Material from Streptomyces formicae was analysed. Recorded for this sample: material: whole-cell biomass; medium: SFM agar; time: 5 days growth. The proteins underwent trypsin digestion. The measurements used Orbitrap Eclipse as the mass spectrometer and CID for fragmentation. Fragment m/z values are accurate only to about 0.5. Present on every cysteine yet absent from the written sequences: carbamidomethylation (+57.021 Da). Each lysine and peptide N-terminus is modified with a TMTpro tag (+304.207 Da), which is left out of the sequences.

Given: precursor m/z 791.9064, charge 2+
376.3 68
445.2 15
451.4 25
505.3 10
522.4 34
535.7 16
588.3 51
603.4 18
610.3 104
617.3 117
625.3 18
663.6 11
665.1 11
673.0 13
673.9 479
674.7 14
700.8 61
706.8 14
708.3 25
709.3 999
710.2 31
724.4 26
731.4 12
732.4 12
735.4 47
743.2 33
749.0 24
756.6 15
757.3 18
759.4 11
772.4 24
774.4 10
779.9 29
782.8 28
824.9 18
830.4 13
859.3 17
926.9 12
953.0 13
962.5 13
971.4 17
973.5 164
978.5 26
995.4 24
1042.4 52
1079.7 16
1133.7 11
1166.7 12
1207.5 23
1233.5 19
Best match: APDPSSNPYLAF, probability 0.99
Molecular formula: C67[13C]7H108N14[15N]2O22; Calculated monoisotopic mass: 1581.8000 Da; Precursor mass error: -1.1 ppm; Share of listed intensity explained: 19%; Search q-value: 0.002; Neutral mass: 1581.798 Da
Peak annotations:
376.3	b1
588.3	b3
610.3	y5
724.4	y6
772.4	b5
782.8	precursor-H2O^2
973.5	b7
978.5	y9-NH3
995.4	y9
1207.5	y11